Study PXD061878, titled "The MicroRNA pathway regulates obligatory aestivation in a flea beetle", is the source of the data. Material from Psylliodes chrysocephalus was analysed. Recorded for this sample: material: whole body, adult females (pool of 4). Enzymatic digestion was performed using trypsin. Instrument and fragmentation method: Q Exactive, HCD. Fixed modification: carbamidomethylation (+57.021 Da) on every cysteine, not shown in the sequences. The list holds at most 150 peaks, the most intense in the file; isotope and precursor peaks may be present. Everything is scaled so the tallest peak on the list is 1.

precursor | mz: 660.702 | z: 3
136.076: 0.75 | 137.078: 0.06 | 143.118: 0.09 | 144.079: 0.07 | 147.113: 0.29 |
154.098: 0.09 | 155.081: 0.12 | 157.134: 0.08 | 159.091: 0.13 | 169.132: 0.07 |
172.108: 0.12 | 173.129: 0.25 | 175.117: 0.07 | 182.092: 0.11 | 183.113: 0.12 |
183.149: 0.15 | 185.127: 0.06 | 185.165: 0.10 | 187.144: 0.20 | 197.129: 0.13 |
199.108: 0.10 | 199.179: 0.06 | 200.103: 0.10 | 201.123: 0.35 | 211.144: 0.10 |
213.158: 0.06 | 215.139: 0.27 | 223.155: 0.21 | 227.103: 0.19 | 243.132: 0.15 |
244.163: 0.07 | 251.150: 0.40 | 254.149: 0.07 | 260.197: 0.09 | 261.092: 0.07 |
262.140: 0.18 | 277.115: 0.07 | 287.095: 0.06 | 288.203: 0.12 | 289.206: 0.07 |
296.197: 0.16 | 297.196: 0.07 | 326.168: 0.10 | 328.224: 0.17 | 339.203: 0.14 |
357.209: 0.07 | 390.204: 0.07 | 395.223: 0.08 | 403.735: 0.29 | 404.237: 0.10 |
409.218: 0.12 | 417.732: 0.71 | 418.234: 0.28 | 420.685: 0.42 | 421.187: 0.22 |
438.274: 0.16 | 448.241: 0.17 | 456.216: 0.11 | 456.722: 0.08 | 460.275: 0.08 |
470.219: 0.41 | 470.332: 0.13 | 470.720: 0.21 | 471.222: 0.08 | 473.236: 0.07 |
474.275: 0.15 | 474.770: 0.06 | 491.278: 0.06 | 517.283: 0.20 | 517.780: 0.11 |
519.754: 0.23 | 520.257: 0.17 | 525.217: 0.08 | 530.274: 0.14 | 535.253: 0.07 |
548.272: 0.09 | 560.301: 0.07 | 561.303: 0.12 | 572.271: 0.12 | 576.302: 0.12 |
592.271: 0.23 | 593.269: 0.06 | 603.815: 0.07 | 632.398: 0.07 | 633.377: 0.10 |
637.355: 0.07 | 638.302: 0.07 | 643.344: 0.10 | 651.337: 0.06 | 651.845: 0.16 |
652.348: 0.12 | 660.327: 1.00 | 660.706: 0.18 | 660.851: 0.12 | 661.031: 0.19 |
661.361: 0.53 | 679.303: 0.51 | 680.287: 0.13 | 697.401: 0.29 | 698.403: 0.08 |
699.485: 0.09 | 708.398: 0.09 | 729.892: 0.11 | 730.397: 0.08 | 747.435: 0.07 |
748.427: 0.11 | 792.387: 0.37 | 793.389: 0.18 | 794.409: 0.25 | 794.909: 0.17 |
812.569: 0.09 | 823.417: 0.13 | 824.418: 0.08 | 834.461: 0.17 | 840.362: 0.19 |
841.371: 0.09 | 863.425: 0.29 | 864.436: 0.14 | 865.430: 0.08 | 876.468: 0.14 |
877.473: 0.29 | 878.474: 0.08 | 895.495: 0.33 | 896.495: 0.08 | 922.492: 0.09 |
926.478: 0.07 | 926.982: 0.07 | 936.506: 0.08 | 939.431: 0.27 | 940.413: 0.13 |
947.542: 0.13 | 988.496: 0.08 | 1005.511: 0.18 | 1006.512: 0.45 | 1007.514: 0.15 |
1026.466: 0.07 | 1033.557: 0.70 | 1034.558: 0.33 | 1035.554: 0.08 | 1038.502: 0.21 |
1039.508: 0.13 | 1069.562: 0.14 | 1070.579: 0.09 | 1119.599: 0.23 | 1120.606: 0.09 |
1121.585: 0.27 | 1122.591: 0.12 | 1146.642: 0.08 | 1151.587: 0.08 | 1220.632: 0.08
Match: KNNVQIHLPLDFITAEK
Certainty: 0.99
Modifications: none
Calculated monoisotopic mass: 1979.0840 Da
Intensity explained: 18%
Bonds covered: 8 of 16
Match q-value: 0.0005
Source protein: Phosphoglycerate kinase (PSYICH_LOCUS11783, A0A9P0D9P9)
Taxon: Psylliodes chrysocephalus
Neutral mass: 1979.084 Da
Order not shown by the fragments: K1-I6, F12-I13, T14-E16
Identified fragments:
147.113: y1
409.218: b7-NH3^2+
417.732: b7^2+
418.234: b7^2+ M+1
448.241: y4
474.275: b8^2+
517.283: y9^2+
517.780: y9^2+ M+1
660.706: parent^3+
697.401: b6
698.403: b6 M+1
708.398: y6
823.417: y7
824.418: y7 M+1
834.461: b7
936.506: y8
947.542: b8
1033.557: y9
1034.558: y9 M+1
1035.554: y9 M+2
1146.642: y10